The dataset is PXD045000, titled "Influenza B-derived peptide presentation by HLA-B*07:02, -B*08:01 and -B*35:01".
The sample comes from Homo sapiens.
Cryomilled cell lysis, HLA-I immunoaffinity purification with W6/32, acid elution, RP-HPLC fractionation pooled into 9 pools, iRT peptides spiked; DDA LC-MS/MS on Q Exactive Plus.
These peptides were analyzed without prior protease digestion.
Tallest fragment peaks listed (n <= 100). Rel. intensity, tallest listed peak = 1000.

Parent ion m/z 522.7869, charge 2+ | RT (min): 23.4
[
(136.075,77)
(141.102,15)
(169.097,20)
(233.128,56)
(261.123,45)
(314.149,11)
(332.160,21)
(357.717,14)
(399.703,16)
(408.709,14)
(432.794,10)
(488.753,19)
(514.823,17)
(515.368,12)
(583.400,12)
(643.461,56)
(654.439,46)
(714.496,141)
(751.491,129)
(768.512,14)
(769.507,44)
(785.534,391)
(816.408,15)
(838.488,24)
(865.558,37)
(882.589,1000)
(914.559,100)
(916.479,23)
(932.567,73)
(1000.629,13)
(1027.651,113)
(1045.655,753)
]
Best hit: KPRPYACPL
Est. probability: 90%
PTMs: none
Chemical formula: C48H77N13O11S
Precursor mass error: +0.6 ppm
Bond coverage: 3 of 8
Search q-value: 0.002
Protein's organism: Homo sapiens
Order not shown by the fragments: P2-A6, P8-L9
Fragment annotation: {"136.075": "Y immonium", "332.160": "y3", "399.703": "b7-H2O++", "408.709": "b7++", "816.408": "b7", "916.479": "y8"}
Another precursor seems to contribute: YPAAKRVKL (2+, m/z 523.33): b2 261.123, y4 515.368, y5 643.461, y6 714.496, y7 785.534, y8 882.589, b8 914.559